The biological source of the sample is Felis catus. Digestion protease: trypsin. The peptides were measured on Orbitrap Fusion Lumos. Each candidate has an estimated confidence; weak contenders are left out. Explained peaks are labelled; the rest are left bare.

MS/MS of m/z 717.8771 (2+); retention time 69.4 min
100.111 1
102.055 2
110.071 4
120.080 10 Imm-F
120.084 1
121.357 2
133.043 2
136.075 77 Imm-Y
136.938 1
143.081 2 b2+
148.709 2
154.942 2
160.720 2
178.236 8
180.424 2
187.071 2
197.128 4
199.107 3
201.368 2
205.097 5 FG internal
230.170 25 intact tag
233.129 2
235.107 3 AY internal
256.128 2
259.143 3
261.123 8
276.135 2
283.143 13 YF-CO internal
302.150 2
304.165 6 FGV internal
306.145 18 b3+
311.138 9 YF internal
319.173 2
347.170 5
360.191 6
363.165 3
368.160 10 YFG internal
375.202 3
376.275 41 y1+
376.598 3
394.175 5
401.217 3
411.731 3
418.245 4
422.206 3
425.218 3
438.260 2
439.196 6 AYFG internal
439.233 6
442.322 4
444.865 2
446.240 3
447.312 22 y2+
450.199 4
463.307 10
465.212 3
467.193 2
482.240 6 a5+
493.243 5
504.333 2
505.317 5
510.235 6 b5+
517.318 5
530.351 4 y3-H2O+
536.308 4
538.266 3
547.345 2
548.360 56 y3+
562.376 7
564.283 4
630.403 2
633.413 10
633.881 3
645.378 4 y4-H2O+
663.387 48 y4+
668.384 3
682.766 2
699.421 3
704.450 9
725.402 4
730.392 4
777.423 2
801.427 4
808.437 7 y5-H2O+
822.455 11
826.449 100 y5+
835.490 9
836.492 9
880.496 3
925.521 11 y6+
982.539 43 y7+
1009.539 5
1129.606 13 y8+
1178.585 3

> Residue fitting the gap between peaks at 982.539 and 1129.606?
With a residue mass of 147.068, phenylalanine (F) matches the gap of 147.067.

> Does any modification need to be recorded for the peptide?
Yes, the following: a TMT 6/10/11-plex tag on K11.

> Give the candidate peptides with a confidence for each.
AAYFGVYDTAK[TMT6plex] (prob. 0.99)

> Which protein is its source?
ADP/ATP translocase (A0ABI7VYA8), residues 281 to 291; number of other genes with the same peptide: 2.

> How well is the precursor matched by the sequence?
The m/z calculates to 717.8770, so the error is +0.2 ppm.